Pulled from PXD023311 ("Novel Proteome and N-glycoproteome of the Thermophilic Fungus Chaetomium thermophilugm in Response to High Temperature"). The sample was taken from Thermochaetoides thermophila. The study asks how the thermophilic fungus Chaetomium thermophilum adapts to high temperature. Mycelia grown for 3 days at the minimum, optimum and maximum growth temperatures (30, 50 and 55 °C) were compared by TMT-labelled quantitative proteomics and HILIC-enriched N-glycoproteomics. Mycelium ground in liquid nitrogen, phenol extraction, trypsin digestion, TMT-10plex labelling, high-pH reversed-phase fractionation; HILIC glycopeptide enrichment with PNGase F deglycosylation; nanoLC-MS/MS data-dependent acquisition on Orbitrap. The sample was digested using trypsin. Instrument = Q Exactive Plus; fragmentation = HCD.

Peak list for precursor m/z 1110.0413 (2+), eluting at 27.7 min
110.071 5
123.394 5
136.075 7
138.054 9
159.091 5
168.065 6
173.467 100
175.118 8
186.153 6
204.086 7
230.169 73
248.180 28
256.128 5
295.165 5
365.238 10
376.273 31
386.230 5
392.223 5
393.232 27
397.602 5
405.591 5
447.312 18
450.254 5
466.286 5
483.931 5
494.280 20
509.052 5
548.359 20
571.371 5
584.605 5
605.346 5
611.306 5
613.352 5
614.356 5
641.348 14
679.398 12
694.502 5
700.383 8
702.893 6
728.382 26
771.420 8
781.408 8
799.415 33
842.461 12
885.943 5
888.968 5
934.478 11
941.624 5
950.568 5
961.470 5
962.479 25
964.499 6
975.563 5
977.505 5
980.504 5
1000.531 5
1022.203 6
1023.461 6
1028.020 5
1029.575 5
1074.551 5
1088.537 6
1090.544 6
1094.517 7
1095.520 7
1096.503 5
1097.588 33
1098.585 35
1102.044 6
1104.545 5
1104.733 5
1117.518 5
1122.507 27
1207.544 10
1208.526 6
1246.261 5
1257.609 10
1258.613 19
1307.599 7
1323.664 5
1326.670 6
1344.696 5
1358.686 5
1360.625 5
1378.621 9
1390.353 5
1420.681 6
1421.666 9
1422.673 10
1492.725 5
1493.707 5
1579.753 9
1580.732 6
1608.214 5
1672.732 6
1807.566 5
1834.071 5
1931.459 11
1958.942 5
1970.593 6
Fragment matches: 376.273: y(1) | 447.312: y(2) | 548.359: y(3) | 679.398: y(4) | 842.461: y(5) | 1000.531: y(7) | 1097.588: y(8) | 1257.609: y(9) | 1420.681: y(10) | 393.232: b(1) | 494.280: b(2) | 641.348: b(3) | 728.382: b(4) | 799.415: b(5) | 962.479: b(6) | 1122.507: b(7) | 781.408: b(5)-18 | 365.238: a(1) | 466.286: a(2) | 613.352: a(3) | 700.383: a(4) | 771.420: a(5) | 1094.517: a(7) | 256.128: int(PSA) | 136.075: imm Y | 230.169: cleaved tag | 1095.520: a(7) isotope | 1098.585: y(8) isotope
Assignment: [+229.1629]-YTFSAYC[+57.0215]PSAYMTAK[+229.1629] (confidence 90%)
Modifications: a TMT 6/10/11-plex tag on the N-terminus, carbamidomethylation on C7 and a TMT 6/10/11-plex tag on K15
Formula: C96[13C]8H153N19[15N]2O28S2
Monoisotopic mass: 2218.0844 Da
Backbone bonds with an ion: 13 of 14
Protein's organism: Chaetomium thermophilum